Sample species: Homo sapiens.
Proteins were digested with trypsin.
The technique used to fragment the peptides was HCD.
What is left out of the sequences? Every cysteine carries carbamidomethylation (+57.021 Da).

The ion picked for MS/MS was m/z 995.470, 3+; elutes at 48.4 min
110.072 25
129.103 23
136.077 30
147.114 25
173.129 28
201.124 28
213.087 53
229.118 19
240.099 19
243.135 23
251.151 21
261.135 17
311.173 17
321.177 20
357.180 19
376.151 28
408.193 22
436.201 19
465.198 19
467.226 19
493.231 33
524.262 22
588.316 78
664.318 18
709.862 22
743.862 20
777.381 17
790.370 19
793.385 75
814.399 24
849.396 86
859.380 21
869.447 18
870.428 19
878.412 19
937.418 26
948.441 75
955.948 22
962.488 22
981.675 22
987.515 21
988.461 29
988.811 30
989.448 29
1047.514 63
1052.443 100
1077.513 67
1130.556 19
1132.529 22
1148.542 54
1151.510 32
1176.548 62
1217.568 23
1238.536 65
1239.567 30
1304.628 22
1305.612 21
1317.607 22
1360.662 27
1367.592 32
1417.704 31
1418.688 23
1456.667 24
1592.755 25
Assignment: SIHEPDPTAVEQISLESVDM[+15.9949]DSPVNMK
Probability correct: 0.95
Alternative assignments: SIHEPDPTAVEQISLESVDMDSPVNM[+15.9949]K (prob. 0.05)
The doubt is over which residue is modified.
Mods: oxidation on M20
Formula: C125H202N32O48S2
Monoisotopic mass: 2983.3791 Da
Explained intensity: 47%
Source protein: Fibrillin-2 (FBN2, P35556)
Protein positions: 2780-2806
Protein's organism: Homo sapiens
Neutral mass: 2983.388 Da
Order taken from the database: S1-I2, H3-E4, P5-A9, S14-L15, D21-S22, P23-M26
Labelled peaks (best match): 110.072 is Imm-H, 129.103 is y1-H2O+, 147.114 is y1+, 173.129 is a2+, 201.124 is b2+, 213.087 is PD internal, 229.118 is VE internal, 243.135 is LE internal, 251.151 is IH internal, 311.173 is PVN internal, 357.180 is VEQ internal, 467.226 is b4+, 524.262 is b10++, 588.316 is y5+, 743.862 is b14-H2O++, 790.370 is y7+, 937.418 is y8+, 948.441 is b9+, 1047.514 is b10+, 1052.443 is y9+, 1151.510 is y10+, 1176.548 is b11+, 1238.536 is y11+, 1304.628 is b12+, 1367.592 is y12+, 1417.704 is b13+